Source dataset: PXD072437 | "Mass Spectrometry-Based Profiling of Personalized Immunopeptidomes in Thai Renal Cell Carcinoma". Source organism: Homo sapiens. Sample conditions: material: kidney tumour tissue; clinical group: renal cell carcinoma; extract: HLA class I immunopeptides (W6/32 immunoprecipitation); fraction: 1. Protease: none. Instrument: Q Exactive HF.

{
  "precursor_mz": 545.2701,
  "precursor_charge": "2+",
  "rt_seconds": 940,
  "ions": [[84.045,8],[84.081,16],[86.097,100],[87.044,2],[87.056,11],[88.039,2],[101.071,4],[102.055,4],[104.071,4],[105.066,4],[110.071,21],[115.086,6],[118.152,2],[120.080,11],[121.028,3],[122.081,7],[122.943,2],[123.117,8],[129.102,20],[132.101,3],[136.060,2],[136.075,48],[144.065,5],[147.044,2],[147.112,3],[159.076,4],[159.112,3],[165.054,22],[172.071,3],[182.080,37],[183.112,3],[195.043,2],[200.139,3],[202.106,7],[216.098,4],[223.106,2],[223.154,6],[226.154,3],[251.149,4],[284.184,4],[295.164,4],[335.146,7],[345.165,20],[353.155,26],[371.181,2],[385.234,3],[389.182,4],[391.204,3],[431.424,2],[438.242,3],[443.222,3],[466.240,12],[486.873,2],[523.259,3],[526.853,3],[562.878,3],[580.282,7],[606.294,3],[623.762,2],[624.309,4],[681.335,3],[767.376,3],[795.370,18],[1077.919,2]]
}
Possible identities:
  SQHIGTGNLY, probability 99%
PTMs: none
Molecular formula: C47H72N14O16
Backbone bonds with an ion: 8 of 9
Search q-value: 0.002
Stretches of unproven order: S1-Q2
Peak identities:
- imm(Q-NH3), 84.045
- imm(L/I), 86.097
- imm(N), 87.056
- imm(Q), 101.071
- imm(H), 110.071
- imm(Y), 136.075
- int(GT), 159.076
- int(GN), 172.071
- y1+, 182.080
- b2+, 216.098
- int(HI-CO), 223.154
- int(HI), 251.149
- y2+, 295.164
- b3-H2O+, 335.146
- b3+, 353.155
- b8-H2O++, 389.182
- a4+, 438.242
- b4+, 466.240
- b5+, 523.259
- b6-H2O+, 606.294
- b6+, 624.309
- b7+, 681.335
- a8+, 767.376
- b8+, 795.370